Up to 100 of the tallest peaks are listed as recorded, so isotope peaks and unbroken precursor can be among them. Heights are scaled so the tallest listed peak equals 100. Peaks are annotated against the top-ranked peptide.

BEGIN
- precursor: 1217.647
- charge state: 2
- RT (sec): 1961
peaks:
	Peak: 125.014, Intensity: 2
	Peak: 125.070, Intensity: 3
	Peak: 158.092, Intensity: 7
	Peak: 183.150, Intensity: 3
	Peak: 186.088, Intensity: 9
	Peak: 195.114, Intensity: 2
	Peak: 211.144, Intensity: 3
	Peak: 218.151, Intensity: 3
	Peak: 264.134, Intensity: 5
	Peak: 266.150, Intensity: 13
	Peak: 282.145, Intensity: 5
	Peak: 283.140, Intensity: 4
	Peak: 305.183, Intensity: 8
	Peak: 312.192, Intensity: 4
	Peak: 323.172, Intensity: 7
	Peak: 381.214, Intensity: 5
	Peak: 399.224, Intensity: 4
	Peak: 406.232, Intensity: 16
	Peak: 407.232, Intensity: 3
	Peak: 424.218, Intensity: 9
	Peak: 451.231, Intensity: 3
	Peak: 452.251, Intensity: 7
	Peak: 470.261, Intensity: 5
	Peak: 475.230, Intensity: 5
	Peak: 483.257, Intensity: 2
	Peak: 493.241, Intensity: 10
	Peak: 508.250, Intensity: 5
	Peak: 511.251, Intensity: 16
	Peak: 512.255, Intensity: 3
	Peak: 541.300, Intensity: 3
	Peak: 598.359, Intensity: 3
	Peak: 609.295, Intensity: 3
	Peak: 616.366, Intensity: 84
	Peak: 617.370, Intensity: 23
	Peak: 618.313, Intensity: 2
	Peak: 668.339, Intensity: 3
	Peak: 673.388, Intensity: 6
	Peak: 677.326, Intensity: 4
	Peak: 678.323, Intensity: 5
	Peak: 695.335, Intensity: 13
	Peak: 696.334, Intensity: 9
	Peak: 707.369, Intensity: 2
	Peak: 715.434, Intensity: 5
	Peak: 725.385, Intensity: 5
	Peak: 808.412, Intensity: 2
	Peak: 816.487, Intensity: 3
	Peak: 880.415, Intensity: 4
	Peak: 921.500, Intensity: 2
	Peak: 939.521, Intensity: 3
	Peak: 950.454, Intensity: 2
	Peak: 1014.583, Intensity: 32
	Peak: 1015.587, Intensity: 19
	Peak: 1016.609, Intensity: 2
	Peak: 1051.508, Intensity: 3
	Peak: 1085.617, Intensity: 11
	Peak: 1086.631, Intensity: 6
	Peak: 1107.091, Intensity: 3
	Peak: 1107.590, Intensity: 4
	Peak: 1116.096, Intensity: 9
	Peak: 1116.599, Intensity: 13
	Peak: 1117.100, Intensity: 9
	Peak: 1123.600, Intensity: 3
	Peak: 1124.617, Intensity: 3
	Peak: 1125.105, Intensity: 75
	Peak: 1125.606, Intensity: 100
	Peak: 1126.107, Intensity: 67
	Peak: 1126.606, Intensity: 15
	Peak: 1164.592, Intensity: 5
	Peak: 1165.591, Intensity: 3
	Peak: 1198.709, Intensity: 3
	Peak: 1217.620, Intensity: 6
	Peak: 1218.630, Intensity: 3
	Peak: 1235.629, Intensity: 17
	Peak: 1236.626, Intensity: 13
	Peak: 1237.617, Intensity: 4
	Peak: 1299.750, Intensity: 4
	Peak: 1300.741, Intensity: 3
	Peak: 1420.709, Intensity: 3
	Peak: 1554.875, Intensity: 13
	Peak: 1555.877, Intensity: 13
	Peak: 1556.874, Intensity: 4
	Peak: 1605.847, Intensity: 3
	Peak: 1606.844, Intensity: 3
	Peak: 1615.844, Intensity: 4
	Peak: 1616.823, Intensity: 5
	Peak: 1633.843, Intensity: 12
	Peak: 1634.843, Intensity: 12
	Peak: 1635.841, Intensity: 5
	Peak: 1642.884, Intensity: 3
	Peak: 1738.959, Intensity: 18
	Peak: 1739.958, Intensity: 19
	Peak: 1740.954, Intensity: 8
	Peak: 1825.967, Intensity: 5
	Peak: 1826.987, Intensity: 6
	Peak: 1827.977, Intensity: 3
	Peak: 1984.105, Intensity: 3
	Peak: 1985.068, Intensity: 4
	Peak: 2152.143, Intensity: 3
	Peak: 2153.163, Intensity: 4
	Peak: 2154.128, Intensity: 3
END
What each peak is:
| m/z | ion |
|---|---|
| 1125.606 | y24++ isotope |
| 616.366 | y6 |
| 1125.105 | y24++ |
| 1126.107 | y24++ 2nd isotope |
| 1014.583 | y10 |
| 617.370 | y6 isotope |
| 1739.958 | y18 isotope |
| 1015.587 | y10 isotope |
| 1738.959 | y18 |
| 406.232 | y4 |
| 511.251 | int PPAGTS |
| 1126.606 | y24++ 3rd isotope |
| 266.150 | int APP |
| 1116.599 | y24-H2O++ isotope |
| 1554.875 | y16 |
| 1555.877 | y16 isotope |
| 1085.617 | y11 |
| 1117.100 | y24-H2O++ 2nd isotope |
| 1116.096 | y24-H2O++ |
| 186.088 | b2 |
| 424.218 | int PPAGT |
| 305.183 | y3 |
| 1740.954 | y18 2nd isotope |
| 158.092 | a2 |
| 323.172 | int PPAG |
| 715.434 | y7 |
| 678.323 | b8-H2O |
| 508.250 | b6 |
| 264.134 | int PSP-H2O |
| 1825.967 | y19 |
| 282.145 | int PSP |
| 470.261 | int PGTTL |
| 1556.874 | y16 2nd isotope |
| 312.192 | int PIT |
| 399.224 | int PTTV |
| 1299.750 | y13 |
| 880.415 | b10 |
| 283.140 | b3 |
| 2153.163 | y23 isotope |
| 541.300 | int PGTTLA |
| 2152.143 | y23 |
| 1198.709 | y12 |
| 598.359 | y6-H2O |
| 512.255 | int PPAGTS isotope |
| 218.151 | y2 |
| 609.295 | b7 |
| 183.150 | int PI-CO |
| 1420.709 | b16 |
| 407.232 | y4 isotope |
| 816.487 | y8 |
| 451.231 | b5 |
| 211.144 | int PI |
| 195.114 | int PP |
Best candidate: (cam)-GAPPAGTSPSPGTTLAPTTVPITSAK
Match probability: 0.75
Observed mass: 2433.279 Da

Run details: Sample organism: Homo sapiens. Conditions of this sample: material: lens fiber cells; extract: urea-insoluble fraction. The digesting enzyme was trypsin. The peptide ions were fragmented by HCD; the mass spectrometer was Q Exactive.